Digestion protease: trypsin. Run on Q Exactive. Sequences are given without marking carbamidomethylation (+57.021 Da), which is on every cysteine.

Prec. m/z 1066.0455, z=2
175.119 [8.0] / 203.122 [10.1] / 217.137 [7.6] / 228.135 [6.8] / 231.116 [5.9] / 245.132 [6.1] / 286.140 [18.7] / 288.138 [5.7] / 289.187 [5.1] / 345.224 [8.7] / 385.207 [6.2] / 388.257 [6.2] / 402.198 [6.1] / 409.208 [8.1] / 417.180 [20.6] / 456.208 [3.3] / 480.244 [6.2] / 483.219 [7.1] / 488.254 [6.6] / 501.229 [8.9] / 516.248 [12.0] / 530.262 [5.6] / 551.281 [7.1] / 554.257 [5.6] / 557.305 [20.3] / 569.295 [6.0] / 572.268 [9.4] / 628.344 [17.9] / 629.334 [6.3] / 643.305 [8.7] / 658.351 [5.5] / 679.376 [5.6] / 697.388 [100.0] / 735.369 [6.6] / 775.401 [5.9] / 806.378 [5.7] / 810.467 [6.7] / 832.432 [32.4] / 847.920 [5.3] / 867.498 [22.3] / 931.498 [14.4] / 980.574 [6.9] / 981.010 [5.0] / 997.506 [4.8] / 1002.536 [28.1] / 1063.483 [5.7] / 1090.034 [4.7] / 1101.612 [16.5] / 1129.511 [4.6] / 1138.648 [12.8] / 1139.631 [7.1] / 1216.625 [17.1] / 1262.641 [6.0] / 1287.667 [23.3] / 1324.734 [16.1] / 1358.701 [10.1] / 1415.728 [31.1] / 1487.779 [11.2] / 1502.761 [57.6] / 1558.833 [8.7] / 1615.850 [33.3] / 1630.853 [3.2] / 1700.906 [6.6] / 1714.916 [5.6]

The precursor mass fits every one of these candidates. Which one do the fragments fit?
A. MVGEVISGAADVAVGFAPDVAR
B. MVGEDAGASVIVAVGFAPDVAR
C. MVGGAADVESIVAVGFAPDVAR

A = MVGEVISGAADVAVGFAPDVAR. A count of matched b and y ions gives 21 for A, 13 for B and 11 for C.

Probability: 0.99
Interpreted peaks: 175.119 is y1; 203.122 is a2; 228.135 is AVG internal; 231.116 is b2; 286.140 is VGE internal; 288.138 is b3; 345.224 is y3; 385.207 is VGEV internal; 417.180 is b4; 488.254 is a5; 516.248 is b5; 557.305 is y5; 628.344 is y6; 629.334 is b6; 775.401 is y7; 832.432 is y8; 931.498 is y9; 1002.536 is y10; 1101.612 is y11; 1216.625 is y12; 1287.667 is y13; 1358.701 is y14; 1415.728 is y15; 1502.761 is y16; 1615.850 is y17; 1714.916 is y18